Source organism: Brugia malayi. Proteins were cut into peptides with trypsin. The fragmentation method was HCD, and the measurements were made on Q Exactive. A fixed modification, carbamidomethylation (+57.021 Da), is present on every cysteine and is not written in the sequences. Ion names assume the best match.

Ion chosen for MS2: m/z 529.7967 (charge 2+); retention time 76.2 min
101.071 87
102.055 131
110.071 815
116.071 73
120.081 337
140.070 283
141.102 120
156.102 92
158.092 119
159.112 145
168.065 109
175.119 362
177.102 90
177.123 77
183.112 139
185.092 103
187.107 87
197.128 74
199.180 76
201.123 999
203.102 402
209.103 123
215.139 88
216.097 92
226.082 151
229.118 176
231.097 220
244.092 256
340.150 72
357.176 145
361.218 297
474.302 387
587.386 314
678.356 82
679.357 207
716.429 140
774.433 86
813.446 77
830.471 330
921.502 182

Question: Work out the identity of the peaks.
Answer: 175.12: y(1), 361.22: y(3), 474.30: y(4), 587.39: y(5), 716.43: y(6), 830.47: y(7), 229.12: b(2), 158.09: y(1)-NH3, 813.45: y(7)-NH3, 201.12: a(2), 357.18: int(LNE), 102.06: imm E

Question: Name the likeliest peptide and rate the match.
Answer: DLNELISVR, probability 0.99

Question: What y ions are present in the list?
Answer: y1, y3, y4, y5, y6 and y7.

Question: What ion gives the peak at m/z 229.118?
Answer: m/z 229.118 is assigned as b(2), that is, the first 2 residues (DL), charge 1+.

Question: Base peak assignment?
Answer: The peak at m/z 201.123 is assigned to a(2), which represents the first 2 residues (DL), charge 1+, minus CO.